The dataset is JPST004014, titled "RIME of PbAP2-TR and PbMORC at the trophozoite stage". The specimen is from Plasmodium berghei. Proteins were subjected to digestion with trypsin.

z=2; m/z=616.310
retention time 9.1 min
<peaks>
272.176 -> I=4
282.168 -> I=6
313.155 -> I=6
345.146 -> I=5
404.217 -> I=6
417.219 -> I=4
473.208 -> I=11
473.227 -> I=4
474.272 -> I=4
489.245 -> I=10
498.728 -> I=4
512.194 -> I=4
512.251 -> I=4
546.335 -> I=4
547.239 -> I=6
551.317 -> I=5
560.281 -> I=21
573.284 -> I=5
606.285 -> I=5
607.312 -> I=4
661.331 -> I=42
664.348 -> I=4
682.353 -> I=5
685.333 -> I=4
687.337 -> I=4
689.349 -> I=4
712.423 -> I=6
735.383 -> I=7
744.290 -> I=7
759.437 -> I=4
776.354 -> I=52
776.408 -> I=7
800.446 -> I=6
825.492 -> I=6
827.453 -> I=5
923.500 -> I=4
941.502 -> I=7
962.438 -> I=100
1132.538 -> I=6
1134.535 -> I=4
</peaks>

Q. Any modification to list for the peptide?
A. No, none.

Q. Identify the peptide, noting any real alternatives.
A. {"VGIWDTAGQER": 0.99}

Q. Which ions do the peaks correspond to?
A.
ion	m/z
y_8-NH3^2	473.208
y_4	489.245
y_5	560.281
precursor-H2O^2	607.312
y_6	661.331
y_7	776.354
y_8	962.438
y_10	1132.538

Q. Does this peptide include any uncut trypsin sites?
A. It has none.

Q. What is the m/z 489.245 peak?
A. m/z 489.245 is labelled y_4, which refers to the last 4 residues (GQER), charge 1+.